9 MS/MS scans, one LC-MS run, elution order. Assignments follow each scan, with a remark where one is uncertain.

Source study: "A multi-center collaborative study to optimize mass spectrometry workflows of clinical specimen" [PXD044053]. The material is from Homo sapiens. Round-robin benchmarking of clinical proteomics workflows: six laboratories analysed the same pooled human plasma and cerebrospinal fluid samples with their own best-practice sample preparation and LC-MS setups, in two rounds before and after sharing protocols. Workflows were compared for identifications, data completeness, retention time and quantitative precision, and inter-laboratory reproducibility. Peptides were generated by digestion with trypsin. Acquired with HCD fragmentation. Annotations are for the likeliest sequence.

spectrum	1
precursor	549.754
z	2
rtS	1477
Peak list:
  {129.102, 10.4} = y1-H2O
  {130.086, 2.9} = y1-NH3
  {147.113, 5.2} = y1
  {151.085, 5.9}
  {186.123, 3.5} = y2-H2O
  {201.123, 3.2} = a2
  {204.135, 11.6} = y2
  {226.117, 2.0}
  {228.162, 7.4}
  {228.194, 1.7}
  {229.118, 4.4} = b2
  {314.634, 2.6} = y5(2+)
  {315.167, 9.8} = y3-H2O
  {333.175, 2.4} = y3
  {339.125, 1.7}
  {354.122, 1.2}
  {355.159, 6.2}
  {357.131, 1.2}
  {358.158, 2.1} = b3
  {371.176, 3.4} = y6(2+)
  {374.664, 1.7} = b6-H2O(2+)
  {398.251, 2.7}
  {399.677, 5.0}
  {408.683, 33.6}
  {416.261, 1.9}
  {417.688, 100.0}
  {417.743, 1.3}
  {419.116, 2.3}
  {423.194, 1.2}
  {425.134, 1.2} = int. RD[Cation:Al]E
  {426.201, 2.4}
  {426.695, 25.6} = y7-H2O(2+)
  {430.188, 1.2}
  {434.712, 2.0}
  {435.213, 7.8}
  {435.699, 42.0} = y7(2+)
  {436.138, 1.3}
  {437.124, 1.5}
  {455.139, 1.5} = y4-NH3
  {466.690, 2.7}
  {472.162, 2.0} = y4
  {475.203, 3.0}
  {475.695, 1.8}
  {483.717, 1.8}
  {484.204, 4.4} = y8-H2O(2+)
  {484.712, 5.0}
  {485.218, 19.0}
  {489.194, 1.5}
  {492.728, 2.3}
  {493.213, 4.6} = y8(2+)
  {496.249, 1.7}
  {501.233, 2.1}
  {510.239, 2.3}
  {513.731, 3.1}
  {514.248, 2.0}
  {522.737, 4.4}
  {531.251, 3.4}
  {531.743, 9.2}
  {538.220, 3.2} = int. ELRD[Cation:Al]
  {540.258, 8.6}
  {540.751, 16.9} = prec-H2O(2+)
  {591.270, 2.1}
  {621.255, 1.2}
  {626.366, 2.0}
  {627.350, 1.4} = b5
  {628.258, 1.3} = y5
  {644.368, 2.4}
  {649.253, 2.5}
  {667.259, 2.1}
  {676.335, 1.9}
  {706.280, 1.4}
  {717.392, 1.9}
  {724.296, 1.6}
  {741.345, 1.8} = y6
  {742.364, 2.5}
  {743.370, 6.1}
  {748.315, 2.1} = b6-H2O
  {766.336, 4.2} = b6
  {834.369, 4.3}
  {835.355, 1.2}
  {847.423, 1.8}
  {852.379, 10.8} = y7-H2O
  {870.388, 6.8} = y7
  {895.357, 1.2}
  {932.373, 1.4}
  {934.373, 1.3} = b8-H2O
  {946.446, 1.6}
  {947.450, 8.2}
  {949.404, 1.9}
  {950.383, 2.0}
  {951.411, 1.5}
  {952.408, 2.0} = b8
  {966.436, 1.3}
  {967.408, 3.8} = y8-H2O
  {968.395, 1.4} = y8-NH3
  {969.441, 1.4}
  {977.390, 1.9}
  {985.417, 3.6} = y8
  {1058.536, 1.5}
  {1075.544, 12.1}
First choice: LDELRDEGK + an aluminium ion in place of three protons (+23.958 Da) (site open) [good, 90%]
Species: Homo sapiens

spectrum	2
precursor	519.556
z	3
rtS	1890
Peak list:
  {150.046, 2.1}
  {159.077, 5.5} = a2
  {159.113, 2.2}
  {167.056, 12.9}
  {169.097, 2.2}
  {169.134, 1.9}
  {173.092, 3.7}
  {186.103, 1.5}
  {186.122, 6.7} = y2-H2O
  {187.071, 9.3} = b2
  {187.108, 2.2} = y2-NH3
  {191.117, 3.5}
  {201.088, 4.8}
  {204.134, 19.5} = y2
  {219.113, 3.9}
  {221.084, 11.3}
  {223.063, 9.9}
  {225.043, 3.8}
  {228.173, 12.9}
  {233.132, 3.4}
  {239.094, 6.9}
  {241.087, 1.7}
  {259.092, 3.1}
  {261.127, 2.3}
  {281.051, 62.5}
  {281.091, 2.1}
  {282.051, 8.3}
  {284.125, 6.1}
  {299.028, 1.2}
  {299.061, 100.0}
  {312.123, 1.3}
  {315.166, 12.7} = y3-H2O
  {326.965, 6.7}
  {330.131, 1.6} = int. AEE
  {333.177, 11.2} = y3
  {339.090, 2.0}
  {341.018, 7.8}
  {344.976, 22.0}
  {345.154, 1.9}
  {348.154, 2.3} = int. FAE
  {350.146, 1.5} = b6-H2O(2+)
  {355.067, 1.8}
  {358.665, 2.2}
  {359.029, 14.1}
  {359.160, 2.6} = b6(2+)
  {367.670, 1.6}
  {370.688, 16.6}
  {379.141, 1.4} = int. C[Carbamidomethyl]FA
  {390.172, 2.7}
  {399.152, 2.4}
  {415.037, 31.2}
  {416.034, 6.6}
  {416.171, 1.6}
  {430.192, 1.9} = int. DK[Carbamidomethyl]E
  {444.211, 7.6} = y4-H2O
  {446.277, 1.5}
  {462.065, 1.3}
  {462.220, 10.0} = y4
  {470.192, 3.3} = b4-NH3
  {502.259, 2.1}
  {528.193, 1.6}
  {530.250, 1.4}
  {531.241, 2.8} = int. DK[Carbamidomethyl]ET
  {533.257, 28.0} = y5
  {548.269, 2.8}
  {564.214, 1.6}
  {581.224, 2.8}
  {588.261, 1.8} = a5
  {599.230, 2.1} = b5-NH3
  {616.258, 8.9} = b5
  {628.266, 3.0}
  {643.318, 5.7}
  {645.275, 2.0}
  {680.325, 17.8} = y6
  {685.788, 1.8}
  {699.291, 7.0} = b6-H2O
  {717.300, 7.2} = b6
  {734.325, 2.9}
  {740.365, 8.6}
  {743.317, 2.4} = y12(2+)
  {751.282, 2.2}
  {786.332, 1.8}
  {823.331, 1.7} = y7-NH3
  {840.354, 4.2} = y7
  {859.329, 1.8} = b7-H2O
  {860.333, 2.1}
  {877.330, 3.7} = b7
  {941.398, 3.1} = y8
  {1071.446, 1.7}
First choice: ADDK[Carbamidomethyl]ETC[Carbamidomethyl]FAEEGK [tentative, 50%]; or ADDKE[Carbamidomethyl]TC[Carbamidomethyl]FAEEGK [speculative, 20%]; or something unlisted [speculative, 30%]

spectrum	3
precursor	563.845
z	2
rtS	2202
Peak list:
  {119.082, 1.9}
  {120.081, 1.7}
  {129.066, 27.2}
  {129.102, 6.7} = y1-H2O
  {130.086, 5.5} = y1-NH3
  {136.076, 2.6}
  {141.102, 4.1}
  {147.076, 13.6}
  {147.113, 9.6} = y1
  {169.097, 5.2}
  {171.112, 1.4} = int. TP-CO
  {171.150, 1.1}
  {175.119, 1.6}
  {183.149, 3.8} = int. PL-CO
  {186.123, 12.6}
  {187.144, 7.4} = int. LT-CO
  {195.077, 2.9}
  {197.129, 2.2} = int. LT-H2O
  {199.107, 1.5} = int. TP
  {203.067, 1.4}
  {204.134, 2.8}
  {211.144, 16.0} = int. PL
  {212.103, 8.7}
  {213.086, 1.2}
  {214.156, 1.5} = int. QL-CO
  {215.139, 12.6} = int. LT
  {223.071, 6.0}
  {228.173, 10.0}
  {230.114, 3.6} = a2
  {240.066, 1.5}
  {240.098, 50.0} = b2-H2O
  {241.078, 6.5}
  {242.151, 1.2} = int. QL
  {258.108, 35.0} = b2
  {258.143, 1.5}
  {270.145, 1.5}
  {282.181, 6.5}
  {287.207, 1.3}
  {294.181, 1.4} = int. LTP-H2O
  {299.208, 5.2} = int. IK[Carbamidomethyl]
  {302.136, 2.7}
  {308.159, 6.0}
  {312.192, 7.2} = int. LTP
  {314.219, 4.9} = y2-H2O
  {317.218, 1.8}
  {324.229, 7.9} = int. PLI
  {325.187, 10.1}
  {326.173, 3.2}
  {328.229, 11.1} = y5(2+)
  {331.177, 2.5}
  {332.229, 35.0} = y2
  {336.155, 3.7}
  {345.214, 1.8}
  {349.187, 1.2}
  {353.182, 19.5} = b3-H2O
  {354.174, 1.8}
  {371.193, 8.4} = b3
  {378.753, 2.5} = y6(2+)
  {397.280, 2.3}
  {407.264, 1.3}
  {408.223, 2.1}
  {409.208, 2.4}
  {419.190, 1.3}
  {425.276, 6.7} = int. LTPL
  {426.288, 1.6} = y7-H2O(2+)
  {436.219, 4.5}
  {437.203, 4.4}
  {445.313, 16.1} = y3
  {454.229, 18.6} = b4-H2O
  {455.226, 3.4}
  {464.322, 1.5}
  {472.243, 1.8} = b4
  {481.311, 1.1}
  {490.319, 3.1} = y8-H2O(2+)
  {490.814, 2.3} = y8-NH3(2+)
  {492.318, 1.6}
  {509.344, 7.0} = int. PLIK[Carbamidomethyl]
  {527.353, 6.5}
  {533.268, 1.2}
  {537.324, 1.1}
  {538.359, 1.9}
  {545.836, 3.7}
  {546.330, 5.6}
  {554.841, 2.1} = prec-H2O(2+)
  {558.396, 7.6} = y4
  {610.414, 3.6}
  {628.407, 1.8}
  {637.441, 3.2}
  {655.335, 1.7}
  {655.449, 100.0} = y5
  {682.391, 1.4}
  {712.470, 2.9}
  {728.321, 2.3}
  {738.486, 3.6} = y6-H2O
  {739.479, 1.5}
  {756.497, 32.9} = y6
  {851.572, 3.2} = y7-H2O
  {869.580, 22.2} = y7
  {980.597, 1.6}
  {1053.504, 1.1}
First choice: EQLTPLIK[Carbamidomethyl]K [fair, 75%]; or something unlisted [speculative, 25%]

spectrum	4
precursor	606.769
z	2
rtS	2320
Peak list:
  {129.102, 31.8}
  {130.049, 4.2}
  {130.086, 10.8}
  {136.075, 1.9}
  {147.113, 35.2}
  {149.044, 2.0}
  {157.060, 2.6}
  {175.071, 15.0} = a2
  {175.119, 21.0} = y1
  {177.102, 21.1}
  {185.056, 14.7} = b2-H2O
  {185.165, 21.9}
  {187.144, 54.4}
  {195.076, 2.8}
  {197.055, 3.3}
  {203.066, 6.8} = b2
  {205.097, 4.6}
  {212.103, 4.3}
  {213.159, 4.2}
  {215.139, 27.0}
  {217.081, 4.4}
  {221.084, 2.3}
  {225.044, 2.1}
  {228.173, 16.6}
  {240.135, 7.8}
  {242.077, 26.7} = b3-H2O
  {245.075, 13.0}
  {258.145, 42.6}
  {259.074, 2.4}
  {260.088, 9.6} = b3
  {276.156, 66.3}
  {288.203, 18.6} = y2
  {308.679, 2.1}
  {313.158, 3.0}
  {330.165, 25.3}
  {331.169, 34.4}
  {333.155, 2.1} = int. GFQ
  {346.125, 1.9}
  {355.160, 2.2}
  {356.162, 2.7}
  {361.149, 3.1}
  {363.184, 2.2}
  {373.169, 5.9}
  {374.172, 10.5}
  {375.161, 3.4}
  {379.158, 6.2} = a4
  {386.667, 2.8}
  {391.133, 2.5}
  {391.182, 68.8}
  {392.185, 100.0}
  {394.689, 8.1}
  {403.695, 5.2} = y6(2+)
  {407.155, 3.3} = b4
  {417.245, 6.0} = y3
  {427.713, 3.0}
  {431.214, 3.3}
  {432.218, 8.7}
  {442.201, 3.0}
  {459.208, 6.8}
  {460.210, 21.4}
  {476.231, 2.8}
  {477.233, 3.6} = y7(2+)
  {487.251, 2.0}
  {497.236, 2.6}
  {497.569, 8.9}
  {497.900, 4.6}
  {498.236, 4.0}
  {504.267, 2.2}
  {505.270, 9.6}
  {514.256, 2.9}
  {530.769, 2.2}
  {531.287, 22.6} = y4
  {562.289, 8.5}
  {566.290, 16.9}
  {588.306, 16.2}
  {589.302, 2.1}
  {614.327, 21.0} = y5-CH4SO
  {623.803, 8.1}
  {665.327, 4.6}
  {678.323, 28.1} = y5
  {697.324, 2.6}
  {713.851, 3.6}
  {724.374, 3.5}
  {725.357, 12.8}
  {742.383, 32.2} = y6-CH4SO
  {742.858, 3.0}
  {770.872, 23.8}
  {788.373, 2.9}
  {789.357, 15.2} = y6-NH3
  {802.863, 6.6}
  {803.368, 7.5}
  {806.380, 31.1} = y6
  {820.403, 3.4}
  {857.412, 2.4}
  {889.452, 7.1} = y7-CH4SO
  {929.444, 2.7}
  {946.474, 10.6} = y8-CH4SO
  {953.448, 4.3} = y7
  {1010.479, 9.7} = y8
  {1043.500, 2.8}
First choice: DSGFQM[Oxidation]NQ[Deamidated]LR [good, 95%]
Mods: oxidation on M6 and deamidation on Q8
Chemical formula: C49H77N15O19S
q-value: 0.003
Species: Homo sapiens

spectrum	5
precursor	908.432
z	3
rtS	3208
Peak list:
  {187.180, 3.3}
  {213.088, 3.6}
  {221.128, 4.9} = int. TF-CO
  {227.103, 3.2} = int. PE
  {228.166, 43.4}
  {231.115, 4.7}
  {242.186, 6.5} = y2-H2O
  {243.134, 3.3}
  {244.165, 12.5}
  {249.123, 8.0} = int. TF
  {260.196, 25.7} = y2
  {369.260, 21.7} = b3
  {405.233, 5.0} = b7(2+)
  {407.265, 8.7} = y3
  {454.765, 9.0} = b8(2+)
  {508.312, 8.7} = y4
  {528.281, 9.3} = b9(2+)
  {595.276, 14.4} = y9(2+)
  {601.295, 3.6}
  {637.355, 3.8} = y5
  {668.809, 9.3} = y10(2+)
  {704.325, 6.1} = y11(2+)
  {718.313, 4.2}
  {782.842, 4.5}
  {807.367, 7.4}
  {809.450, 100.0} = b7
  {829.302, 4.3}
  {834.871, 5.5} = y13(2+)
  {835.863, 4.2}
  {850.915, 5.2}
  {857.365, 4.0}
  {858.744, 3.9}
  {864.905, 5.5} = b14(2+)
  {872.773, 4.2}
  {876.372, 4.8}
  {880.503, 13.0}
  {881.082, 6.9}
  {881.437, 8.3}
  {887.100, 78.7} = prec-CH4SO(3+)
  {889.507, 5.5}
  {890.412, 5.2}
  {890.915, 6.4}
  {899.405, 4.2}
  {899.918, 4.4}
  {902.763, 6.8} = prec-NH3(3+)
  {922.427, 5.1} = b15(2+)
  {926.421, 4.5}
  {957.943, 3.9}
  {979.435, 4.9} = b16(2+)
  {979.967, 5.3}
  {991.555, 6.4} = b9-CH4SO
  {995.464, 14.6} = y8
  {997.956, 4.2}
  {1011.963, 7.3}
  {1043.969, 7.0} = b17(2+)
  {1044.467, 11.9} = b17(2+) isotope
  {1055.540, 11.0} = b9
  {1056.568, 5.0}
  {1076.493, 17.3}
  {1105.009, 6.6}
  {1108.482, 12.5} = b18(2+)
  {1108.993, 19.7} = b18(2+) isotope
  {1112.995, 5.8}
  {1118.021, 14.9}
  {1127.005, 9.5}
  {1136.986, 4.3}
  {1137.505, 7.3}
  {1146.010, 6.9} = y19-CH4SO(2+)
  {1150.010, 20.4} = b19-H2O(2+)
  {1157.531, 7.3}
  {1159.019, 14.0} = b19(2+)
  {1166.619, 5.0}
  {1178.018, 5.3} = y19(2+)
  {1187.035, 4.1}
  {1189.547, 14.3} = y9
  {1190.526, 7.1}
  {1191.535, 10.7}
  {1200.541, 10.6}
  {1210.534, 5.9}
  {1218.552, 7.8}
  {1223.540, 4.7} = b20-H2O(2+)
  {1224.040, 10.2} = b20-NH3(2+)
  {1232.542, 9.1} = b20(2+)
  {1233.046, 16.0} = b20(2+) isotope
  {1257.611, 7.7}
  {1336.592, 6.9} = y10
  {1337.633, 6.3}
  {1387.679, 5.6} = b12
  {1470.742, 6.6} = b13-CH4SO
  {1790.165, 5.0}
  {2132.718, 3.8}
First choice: LVRPEVDVM[Oxidation]C[Carbamidomethyl]TAFH[Carbamidomethyl]DNEETFLK [good, 90%]
Mods: oxidation on M9, carbamidomethylation on C10 and carbamidomethylation on H14
Chemical formula: C118H183N31O39S2
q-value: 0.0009
Species: Homo sapiens

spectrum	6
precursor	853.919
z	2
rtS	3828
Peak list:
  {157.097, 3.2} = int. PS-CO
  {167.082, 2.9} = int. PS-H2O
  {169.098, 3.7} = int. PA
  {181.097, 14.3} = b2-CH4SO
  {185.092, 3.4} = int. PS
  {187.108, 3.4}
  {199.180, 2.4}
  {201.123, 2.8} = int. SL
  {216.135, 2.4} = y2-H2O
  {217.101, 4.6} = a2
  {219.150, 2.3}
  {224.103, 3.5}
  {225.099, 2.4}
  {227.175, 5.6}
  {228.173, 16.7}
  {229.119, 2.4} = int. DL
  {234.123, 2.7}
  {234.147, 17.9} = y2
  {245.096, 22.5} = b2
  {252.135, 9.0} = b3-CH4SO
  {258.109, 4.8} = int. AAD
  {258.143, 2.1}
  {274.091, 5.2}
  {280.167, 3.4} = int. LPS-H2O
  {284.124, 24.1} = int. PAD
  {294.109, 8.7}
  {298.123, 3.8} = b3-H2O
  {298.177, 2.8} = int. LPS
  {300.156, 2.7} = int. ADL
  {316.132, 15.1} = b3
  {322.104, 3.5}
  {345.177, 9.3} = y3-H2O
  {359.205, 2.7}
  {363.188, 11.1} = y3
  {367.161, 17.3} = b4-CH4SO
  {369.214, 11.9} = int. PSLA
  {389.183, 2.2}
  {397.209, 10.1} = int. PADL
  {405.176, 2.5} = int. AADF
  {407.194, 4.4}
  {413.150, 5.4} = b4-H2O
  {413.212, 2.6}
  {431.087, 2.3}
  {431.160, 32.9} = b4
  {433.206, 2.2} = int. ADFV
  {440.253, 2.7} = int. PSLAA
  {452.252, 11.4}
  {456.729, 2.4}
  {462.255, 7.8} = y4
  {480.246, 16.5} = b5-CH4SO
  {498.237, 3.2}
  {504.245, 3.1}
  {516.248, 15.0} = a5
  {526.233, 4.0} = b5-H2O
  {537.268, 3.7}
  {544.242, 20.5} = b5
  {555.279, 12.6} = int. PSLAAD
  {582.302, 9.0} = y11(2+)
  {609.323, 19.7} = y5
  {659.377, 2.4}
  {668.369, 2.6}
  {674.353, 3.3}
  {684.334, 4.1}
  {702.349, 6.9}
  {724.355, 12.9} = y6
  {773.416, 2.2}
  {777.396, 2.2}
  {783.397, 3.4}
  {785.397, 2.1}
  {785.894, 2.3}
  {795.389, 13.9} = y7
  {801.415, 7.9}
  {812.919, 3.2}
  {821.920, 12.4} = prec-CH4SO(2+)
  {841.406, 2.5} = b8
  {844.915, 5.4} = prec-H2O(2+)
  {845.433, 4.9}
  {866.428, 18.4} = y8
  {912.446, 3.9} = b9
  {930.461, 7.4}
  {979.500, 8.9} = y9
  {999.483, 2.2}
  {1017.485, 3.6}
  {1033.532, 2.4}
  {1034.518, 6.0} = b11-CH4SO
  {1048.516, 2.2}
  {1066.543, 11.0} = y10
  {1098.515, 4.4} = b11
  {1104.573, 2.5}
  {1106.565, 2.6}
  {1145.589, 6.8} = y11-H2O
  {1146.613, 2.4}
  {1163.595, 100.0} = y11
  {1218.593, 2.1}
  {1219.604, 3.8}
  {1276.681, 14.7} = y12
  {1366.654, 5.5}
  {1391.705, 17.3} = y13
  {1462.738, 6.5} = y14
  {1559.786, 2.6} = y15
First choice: M[Oxidation]PADLPSLAADFVESK [good, 95%]
Mods: oxidation on M1
Chemical formula: C75H119N17O26S
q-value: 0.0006
Species: Homo sapiens
Peptide ends: one end was not made by the enzyme

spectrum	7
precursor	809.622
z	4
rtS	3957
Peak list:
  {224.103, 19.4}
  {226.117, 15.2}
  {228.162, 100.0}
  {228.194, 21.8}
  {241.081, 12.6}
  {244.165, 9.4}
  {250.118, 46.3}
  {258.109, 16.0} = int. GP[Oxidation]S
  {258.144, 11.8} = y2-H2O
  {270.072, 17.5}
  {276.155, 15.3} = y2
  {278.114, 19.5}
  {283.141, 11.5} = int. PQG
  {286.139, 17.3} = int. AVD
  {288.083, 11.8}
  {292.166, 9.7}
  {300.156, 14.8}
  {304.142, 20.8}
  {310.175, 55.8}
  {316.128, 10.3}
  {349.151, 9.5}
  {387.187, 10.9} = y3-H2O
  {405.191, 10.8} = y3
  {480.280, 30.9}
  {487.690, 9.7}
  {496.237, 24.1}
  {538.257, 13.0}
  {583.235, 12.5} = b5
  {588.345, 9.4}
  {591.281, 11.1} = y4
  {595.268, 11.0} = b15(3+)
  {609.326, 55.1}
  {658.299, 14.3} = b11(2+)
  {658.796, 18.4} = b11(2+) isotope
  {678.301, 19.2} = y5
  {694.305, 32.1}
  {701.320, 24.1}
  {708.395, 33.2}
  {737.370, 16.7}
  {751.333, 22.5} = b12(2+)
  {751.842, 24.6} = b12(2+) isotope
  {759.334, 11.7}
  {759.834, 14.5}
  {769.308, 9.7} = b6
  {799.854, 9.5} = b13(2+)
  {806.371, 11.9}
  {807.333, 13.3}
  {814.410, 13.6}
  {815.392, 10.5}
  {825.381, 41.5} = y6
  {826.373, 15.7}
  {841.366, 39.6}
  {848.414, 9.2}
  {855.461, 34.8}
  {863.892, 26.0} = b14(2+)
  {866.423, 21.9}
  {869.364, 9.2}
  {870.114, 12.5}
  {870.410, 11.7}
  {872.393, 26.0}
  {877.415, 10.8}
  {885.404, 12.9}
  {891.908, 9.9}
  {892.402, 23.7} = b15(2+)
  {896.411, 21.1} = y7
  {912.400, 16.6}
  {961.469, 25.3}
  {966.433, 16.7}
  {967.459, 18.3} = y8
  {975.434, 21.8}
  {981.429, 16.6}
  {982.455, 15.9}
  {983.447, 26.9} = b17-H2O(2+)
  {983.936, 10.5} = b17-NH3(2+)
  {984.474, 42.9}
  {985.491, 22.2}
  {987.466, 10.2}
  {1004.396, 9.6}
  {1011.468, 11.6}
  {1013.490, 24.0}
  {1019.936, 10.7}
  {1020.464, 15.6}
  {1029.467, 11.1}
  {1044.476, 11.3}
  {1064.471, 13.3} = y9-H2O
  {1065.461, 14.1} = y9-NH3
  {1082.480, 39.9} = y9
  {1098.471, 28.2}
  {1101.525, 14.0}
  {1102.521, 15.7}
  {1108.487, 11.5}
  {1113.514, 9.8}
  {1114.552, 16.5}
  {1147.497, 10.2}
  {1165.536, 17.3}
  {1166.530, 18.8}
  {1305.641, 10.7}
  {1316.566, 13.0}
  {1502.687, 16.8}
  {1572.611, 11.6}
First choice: DGWHSWPIAHQWPQGP[Oxidation]SAVDAAFSWEEK [tentative, 45%]; or DGWHSWPIAHQWPQGPSAVDAAFSW[Oxidation]EEK [speculative, 20%]; or something unlisted [speculative, 35%]

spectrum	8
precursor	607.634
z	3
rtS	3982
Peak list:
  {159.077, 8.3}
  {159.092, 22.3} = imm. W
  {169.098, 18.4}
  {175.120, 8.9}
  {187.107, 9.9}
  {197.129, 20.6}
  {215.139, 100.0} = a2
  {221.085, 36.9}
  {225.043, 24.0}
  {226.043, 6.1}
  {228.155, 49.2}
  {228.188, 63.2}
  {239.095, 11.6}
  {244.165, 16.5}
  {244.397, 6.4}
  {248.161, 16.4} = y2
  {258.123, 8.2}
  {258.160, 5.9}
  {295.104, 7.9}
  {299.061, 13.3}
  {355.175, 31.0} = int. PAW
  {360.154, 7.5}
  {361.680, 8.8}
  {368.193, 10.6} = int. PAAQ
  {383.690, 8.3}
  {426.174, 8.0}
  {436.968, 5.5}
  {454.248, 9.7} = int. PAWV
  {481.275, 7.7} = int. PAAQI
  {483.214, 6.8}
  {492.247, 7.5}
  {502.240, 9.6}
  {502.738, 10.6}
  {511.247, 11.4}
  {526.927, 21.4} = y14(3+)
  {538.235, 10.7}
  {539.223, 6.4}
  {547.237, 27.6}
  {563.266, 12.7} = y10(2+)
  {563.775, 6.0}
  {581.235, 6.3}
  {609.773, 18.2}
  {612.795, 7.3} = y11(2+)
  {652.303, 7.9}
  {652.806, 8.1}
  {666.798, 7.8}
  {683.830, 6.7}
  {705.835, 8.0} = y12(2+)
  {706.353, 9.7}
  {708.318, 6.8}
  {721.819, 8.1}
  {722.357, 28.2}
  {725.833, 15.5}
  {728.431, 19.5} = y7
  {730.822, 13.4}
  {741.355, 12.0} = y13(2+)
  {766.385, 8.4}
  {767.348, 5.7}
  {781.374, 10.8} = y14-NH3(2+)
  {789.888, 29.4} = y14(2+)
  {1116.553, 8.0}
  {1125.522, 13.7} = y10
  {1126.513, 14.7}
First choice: EIPAWVPFDPAAQITK with a calcium ion in place of two protons (+37.947 Da) (unlocalised) [tentative, 40%]; or something unlisted [tentative, 60%]

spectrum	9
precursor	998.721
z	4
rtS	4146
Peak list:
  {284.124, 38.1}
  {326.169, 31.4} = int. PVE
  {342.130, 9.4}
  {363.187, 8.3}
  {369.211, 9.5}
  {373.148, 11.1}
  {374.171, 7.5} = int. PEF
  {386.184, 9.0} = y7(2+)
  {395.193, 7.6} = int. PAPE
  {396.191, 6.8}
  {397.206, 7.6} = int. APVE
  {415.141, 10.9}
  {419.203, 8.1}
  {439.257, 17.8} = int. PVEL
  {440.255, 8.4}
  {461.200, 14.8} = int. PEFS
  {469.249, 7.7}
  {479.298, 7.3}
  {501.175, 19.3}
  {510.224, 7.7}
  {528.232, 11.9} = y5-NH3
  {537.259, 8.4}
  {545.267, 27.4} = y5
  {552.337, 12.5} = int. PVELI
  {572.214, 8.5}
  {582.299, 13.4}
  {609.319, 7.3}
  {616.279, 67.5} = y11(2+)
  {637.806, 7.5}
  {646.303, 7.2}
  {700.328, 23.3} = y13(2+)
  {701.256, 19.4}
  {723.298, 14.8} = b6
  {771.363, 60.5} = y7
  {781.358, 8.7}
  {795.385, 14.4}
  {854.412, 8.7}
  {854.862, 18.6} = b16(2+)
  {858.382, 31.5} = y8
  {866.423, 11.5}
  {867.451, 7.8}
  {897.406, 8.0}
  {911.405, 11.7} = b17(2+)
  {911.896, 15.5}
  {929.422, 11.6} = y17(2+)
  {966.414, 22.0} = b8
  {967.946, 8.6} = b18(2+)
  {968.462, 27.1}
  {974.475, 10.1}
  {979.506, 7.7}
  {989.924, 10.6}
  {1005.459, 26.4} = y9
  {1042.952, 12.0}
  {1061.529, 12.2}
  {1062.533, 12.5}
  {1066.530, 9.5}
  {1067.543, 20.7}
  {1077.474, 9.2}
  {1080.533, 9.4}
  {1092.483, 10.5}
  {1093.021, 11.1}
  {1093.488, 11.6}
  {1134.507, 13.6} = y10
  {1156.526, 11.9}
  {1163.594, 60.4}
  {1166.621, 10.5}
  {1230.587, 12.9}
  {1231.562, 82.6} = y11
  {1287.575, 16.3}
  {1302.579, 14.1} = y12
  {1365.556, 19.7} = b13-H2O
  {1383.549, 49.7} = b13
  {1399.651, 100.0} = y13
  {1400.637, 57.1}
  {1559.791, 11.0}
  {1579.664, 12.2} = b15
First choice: LHDNQN[Deamidated]GWSGDSAPVELILSDETLPAPEFSPEPESGR [fair, 70%]; or LHDN[Deamidated]QNGWSGDSAPVELILSDETLPAPEFSPEPESGR [speculative, 10%]; or LHDNQ[Deamidated]NGWSGDSAPVELILSDETLPAPEFSPEPESGR [speculative, 5%]
Species: Homo sapiens